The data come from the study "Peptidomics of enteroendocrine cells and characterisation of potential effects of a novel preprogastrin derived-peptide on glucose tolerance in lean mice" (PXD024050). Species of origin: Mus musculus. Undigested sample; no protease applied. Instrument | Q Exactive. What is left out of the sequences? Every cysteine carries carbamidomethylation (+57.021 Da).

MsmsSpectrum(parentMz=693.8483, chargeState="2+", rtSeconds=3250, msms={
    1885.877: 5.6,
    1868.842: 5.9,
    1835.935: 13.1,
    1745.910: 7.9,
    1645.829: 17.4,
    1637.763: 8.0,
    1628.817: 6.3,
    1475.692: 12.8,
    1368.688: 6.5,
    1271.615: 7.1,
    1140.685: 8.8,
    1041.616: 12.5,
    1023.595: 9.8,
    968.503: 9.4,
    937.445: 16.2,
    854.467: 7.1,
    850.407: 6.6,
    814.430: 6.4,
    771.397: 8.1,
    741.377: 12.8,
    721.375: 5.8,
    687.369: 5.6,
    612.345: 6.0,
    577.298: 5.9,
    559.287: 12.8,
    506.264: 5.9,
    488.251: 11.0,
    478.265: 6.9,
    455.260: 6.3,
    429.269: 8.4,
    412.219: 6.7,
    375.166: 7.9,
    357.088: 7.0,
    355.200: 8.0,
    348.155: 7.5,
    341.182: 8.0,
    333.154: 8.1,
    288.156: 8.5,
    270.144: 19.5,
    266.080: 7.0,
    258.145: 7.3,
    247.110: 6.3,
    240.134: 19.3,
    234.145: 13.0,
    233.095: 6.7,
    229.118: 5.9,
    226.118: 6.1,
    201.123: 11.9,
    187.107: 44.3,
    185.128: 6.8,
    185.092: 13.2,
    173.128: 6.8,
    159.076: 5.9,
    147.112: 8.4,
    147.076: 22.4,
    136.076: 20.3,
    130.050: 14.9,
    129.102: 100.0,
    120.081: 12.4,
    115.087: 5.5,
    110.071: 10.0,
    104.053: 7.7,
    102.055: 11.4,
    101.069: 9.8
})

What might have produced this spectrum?
SSLMNLEEKPAPA
Probability: 99%
Not ruled out: nothing close

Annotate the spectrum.
187.107 (y2); 258.145 (y3); 355.200 (y4); 741.377 (y7); 854.467 (y8); 968.503 (y9); 288.156 (b3); 240.134 (y3-H2O); 270.144 (b3-H2O); 147.076 (a2); 102.055 (imm E); 104.053 (imm M)

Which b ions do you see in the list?
b3.